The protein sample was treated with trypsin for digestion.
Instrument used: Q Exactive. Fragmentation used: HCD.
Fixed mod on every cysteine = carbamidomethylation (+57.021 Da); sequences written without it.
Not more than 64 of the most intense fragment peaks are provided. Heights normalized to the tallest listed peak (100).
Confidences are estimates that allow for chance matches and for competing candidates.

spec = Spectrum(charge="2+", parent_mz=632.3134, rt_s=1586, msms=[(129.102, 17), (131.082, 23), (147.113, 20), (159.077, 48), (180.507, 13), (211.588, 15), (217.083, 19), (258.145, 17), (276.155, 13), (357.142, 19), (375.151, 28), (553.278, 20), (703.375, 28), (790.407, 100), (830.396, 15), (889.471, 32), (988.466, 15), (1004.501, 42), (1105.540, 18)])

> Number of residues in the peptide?
Number of residues: 12.

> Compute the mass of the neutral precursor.
With 1.00728 as the proton mass, (m/z − 1.00728) × 2 = 1262.612 Da.

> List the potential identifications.
SATDVSGVRDEK
Chance of being right: 99%

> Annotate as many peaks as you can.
{"129.102": "y1-H2O", "131.082": "a2", "147.113": "y1", "159.077": "b2", "217.083": "int(TD)", "258.145": "y2-H2O", "276.155": "y2", "357.142": "b4-H2O", "375.151": "b4", "553.278": "y10++", "703.375": "y6", "790.407": "y7", "889.471": "y8", "988.466": "b10", "1004.501": "y9", "1105.540": "y10"}